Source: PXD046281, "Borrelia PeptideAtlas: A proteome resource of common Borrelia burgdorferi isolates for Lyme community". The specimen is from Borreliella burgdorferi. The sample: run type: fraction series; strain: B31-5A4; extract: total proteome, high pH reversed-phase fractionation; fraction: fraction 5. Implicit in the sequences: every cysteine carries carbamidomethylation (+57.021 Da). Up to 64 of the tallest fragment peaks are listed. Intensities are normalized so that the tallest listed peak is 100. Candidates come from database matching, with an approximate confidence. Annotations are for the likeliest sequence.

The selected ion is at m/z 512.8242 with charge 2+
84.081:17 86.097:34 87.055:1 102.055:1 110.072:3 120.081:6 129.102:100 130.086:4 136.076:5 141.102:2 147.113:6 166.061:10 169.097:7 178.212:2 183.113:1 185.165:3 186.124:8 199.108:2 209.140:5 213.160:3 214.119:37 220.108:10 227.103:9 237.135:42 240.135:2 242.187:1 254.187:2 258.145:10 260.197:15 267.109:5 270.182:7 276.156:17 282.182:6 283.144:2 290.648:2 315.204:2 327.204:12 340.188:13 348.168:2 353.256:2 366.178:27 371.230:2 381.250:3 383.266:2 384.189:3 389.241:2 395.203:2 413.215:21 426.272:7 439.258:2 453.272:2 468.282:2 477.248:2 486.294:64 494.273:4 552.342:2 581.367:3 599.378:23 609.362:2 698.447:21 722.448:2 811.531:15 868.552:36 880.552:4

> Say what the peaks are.
immonium K-17	84.081
immonium L/I	86.097
a1	87.055
y1-18	129.102
y1-17	130.086
y1	147.113
a2	186.124
b2	214.119
y2-18	242.187
y2	260.197
b3	327.204
internal LPLN[+0.9840]	439.258
y6	698.447
y7	811.531

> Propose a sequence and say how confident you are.
- NVILPLN[+0.9840]LK, probability 0.99

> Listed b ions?
b2 and b3.

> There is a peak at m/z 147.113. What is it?
m/z 147.113 is assigned as y1, that is, the last residue (K), charge 1+.